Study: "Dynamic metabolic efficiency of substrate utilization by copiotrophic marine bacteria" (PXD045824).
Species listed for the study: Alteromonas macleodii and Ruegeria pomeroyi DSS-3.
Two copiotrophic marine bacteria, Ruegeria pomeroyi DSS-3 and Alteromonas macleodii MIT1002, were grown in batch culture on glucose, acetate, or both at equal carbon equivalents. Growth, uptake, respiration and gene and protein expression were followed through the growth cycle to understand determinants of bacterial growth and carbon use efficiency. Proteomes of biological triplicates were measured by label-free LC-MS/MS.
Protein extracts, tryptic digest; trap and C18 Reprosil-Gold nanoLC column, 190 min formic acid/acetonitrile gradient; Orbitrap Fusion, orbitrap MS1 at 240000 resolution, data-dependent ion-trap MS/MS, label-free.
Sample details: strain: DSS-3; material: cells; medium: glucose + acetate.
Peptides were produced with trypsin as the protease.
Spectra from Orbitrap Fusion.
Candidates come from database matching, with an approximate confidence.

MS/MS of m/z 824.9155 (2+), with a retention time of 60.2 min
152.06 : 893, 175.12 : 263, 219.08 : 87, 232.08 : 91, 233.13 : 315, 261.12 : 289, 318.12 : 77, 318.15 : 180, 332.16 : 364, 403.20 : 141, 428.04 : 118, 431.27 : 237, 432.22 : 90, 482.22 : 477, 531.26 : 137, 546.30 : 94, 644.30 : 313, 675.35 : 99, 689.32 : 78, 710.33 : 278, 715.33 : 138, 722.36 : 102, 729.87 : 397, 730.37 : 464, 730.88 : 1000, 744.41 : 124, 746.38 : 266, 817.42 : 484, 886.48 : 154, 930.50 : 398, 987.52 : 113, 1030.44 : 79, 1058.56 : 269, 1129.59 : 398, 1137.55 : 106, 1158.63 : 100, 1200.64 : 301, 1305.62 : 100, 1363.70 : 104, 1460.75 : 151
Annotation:
431.27 y4
546.30 y5
675.35 y6
746.38 y7
817.42 y8
930.50 y9
1058.56 y10
1129.59 y11
1200.64 y12
1363.70 y13
1460.75 y14
730.88 y14^2
722.36 y14-17^2
332.16 int(PYA)
403.20 int(PYAA)
531.26 int(PYAAQ)
Hits: {"STPYAAQLAAEDAGRK": "secure, 99%"}
Molecular formula: C70H113N21O25
Calculated monoisotopic mass: 1647.8216 Da
Error: -3.2 ppm
Bonds covered: 11 of 15
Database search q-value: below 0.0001
Protein's organism: Ruegeria pomeroyi
Precursor neutral mass: 1647.816 Da
Order not shown by the fragments: S1-T2, A13-K16